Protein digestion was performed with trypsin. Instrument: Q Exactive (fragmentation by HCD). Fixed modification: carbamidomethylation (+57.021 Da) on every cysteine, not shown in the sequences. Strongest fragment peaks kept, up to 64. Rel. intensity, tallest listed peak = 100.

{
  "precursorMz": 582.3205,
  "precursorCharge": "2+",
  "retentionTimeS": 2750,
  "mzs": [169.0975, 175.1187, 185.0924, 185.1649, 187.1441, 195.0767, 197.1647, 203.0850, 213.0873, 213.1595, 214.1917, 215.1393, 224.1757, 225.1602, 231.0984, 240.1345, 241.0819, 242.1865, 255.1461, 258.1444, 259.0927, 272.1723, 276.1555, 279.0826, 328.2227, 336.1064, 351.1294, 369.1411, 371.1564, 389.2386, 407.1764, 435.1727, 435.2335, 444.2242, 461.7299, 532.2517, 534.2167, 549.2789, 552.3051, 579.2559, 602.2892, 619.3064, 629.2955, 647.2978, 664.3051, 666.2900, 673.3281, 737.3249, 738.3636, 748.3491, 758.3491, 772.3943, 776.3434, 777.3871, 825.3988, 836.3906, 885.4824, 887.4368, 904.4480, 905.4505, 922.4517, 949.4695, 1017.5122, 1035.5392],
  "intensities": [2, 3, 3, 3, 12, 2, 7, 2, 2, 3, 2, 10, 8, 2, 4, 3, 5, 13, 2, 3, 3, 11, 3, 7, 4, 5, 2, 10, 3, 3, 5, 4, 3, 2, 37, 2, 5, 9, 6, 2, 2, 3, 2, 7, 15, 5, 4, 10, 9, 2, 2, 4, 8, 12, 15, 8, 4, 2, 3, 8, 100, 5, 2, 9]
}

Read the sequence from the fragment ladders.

The neutral mass calculated from the precursor m/z 582.3205 and charge 2+ is 1162.626 Da.

y series from the C-terminal end, starting value H2O + H+ (19.018):
y2 276.1555: +257.1377 = maybe E + K, or R + T; order not shown
y3 389.2386: +113.0831 = L/I
y4 552.3051: +163.0665 = Y
y6 738.3636: +186.0585 = maybe A + D, or E + G; order not shown
y7 825.3988: +87.0352 = S
y8 922.4517: +97.0529 = P
y9 1035.5392: +113.0875 = L/I
From the last y ion up to MH+: 128.09 = K

Putting the steps together: KLPS<gap 186.0585>YL<gap 257.1377>. This is not a full sequence. I and L are not distinguished.

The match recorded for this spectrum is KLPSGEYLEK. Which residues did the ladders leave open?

GE accounts for the 186.0585 gap (calc. 186.064).
EK accounts for the 257.1377 gap (calc. 257.138).
The peptide's calculated mass is 1162.623 Da.

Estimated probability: 0.99
Ions assigned:
y8: 922.4517
y8^2: 461.7299
y7: 825.3988
b2: 242.1865
y9: 1035.5392
y6: 738.3636
b2-18: 224.1757
y4: 552.3051
internal PSGEY: 534.2167
y3: 389.2386
y2: 276.1555
y2-18: 258.1444
internal PSGE: 371.1564
y8-18: 904.4480
internal PS: 185.0924
b2-17: 225.1602
a2: 214.1917
Likely also present: EEQLDNYPR (2+), giving y1 175.1187, b2 259.0927, y2 272.1723, y3 435.2335, y4 549.2789, y5 664.3051, y6 777.3871, y7 905.4505